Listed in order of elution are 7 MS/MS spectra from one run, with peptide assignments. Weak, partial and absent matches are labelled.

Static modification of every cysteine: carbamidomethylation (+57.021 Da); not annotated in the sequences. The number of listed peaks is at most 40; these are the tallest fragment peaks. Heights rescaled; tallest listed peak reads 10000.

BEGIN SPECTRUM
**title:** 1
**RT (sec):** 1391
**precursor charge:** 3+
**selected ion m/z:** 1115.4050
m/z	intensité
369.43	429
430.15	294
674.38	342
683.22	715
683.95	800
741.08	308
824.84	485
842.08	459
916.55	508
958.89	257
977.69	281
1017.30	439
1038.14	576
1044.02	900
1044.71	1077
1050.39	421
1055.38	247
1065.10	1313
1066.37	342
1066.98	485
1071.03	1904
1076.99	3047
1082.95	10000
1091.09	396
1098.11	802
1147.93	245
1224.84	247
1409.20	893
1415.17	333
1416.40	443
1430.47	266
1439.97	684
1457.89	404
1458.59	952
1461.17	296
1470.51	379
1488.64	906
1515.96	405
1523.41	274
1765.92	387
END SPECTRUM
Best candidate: VTNDSSSSSSSSSSDS[+79.9663]DS[+79.9663]DGEEHDSDRAPPR
Est. probability: 15%
Not ruled out: VTNDSSSSSSSSSS[+79.9663]DS[+79.9663]DSDGEEHDSDRAPPR (prob. 15%); VTNDSSSSSSSSSSDS[+79.9663]DSDGEEHDS[+79.9663]DRAPPR (prob. 5%); none of these (prob. 65%)
The fragments leave the site open.
Peak labels (best match): 1082.95: parent-H3PO4(3+), 1488.64: b28(2+), 1409.20: y27-H3PO4(2+), 683.22: y12(2+), 1439.97: b28-H3PO4(2+), 916.55: y16-H3PO4(2+), 1017.30: y18-H3PO4(2+), 369.43: y3, 1050.39: y9, 1457.89: y27(2+), 1066.37: y18(2+), 741.08: y13(2+), 430.15: b4, 1523.41: y29-H3PO4(2+), 1224.84: b24-H3PO4(2+)

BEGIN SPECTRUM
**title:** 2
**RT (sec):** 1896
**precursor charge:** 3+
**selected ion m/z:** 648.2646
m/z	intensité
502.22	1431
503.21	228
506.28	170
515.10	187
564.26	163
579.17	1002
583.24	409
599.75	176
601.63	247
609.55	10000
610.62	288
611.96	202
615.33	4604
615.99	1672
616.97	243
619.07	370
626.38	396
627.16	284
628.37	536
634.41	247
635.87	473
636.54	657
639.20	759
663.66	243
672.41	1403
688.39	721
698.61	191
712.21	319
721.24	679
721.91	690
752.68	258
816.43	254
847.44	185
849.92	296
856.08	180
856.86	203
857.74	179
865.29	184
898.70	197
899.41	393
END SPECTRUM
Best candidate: GRTASDS[+79.9663]DEQQWPEEK
Est. probability: 40%
Not ruled out: GRTAS[+79.9663]DSDEQQWPEEK (prob. 35%); GRT[+79.9663]ASDSDEQQWPEEK (prob. 15%)
The fragments leave the site open.
Peak labels (best match): 615.33: parent-H3PO4(3+), 502.22: y4, 672.41: b12-H3PO4(2+), 579.17: b11-H3PO4(2+), 688.39: y5, 628.37: b11(2+), 849.92: b15-H3PO4(2+), 503.21: y4 M+1

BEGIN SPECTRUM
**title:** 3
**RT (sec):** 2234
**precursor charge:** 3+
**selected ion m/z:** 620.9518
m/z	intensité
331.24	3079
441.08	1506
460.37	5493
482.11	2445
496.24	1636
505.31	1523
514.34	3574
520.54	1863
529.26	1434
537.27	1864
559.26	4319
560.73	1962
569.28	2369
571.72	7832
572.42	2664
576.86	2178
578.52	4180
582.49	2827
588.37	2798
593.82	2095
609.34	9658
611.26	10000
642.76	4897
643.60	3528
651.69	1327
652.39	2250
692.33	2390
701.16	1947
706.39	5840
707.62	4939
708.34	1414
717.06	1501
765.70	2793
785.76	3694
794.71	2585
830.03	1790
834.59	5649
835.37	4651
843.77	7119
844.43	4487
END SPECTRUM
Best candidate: RTSMGGT[+79.9663]QQQFVEGVR
Est. probability: 45%
Not ruled out: RTS[+79.9663]MGGTQQQFVEGVR (prob. 35%); RT[+79.9663]SMGGTQQQFVEGVR (prob. 15%)
The fragments leave the site open.
Peak labels (best match): 843.77: b15(2+), 706.39: y6, 834.59: y7, 460.37: y4, 559.26: y5, 578.52: b10(2+), 514.34: b9(2+), 331.24: y3, 588.37: parent-H3PO4(3+), 765.70: b13(2+), 794.71: b14(2+) or b15-H3PO4(2+), 482.11: y8(2+), 692.33: b12-H2O(2+), 569.28: b10-H2O(2+), 505.31: b9-H2O(2+) or a5, 717.06: b13-H3PO4(2+), 529.26: b10-H3PO4(2+), 651.69: b11(2+)

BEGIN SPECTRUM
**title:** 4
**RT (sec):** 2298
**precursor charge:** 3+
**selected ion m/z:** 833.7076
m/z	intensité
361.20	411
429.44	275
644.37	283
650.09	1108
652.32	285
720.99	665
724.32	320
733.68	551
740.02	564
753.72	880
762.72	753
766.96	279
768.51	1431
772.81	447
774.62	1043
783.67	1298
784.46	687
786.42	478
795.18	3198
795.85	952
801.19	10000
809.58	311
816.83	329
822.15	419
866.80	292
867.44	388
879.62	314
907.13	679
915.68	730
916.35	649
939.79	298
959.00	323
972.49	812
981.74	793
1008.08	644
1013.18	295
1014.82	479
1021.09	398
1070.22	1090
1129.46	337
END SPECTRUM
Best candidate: LAGNEALS[+79.9663]PTS[+79.9663]PSKEGRPGEWR
Est. probability: 65%
Not ruled out: LAGNEALSPT[+79.9663]S[+79.9663]PSKEGRPGEWR (prob. 10%); LAGNEALSPTS[+79.9663]PS[+79.9663]KEGRPGEWR (prob. 10%); none of these (prob. 15%)
The fragments leave the site open.
Peak labels (best match): 801.19: parent-H3PO4(3+), 783.67: y14-H3PO4(2+) or y13(2+), 650.09: y11(2+) or b12(2+), 1070.22: b20(2+), 753.72: y19(3+), 972.49: y16(2+), 1008.08: y17(2+), 772.81: b15-H3PO4(2+), 361.20: y2, 1021.09: b20-H3PO4(2+), 1129.46: y19(2+), 959.00: y17-H3PO4(2+), 879.62: b17-H3PO4(2+), 866.80: y15-H3PO4(2+), 652.32: b7-NH3

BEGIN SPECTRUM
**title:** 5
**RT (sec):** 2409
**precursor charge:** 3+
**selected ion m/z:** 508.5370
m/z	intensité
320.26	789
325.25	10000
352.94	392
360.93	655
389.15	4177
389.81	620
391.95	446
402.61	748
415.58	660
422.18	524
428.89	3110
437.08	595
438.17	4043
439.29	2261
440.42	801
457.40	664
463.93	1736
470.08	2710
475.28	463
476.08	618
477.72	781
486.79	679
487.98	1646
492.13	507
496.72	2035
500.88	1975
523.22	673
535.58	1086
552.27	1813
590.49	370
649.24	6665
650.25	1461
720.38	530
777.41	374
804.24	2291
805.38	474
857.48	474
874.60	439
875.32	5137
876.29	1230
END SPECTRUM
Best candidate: RYT[+79.9663]MGDAPDFDR
Est. probability: 75%
Not ruled out: RY[+79.9663]TMGDAPDFDR (prob. 25%)
The fragments leave the site open.
Peak labels (best match): 325.25: y5(2+), 649.24: y5, 875.32: b7, 389.15: b7-H3PO4(2+), 438.17: b7(2+), 804.24: b6, 552.27: y4, 650.25: y5 M+1, 876.29: b7 M+1, 535.58: b9-H2O(2+) or b9-NH3(2+), 320.26: b2, 402.61: b6(2+), 486.79: b8(2+), 720.38: y6, 805.38: b6 M+1, 777.41: b7-H3PO4

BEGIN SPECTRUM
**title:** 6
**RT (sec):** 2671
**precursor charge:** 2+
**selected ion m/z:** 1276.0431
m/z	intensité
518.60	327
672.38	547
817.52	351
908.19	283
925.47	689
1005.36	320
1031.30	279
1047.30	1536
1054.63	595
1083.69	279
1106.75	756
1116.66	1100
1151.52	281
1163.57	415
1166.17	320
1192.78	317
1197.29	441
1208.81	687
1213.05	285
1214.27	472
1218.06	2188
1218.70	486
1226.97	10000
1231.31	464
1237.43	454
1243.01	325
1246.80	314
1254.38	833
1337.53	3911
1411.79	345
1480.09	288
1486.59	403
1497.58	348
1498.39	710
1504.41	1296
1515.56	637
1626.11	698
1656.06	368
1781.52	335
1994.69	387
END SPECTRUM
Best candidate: LKSVEDEMDS[+79.9663]PGEEPFYTGQGR
Est. probability: 90%
Peak labels: 1226.97: parent-H3PO4(2+), 1337.53: y12, 1047.30: b9, 1504.41: y13, 1116.66: b10-H3PO4, 925.47: y8, 1054.63: y9, 672.38: b6, 1214.27: b10, 1197.29: b10-NH3, 1486.59: y13-H2O, 1994.69: y17, 1497.58: b13, 1781.52: y16-H3PO4

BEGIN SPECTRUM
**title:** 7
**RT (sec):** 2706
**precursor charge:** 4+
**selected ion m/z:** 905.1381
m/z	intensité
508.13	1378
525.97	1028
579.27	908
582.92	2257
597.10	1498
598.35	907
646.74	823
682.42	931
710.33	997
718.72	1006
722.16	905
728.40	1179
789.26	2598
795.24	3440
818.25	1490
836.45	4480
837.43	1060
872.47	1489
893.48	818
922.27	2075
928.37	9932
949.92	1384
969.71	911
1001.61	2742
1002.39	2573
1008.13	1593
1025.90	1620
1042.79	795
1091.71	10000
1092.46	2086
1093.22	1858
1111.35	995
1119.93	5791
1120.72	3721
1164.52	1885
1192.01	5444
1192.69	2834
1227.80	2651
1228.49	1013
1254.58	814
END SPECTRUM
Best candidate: GGPEGGAAPAAPCAAGSGPADTEMEEVFDHGS[+79.9663]PGKQK
Est. probability: 80%
Not ruled out: GGPEGGAAPAAPCAAGSGPADT[+79.9663]EMEEVFDHGSPGKQK (prob. 10%)
The fragments leave the site open.
Peak labels (best match): 1091.71: y19(2+), 928.37: y26(3+), 1119.93: y20(2+), 1192.01: y22(2+), 836.45: b11, 795.24: y22(3+), 1227.80: y23(2+), 1164.52: b14, 597.10: b8, 818.25: b11-H2O, 949.92: y16(2+), 508.13: b7-H2O, 837.43: b11 M+1, 525.97: b7, 718.72: b18(2+), 579.27: b8-H2O

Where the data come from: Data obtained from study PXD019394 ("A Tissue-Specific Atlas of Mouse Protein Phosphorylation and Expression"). Organism(s): Mus musculus. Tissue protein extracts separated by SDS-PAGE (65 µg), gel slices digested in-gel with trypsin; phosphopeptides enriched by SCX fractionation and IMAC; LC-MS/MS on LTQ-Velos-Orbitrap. Experimental condition: run type: fraction series; material: testis; extract: phosphopeptides, SCX-IMAC enrichment; fraction: 9. Protease for the digest: trypsin. Precursors were fragmented using CID. Low-resolution MS/MS; allow 0.5 m/z on fragment masses.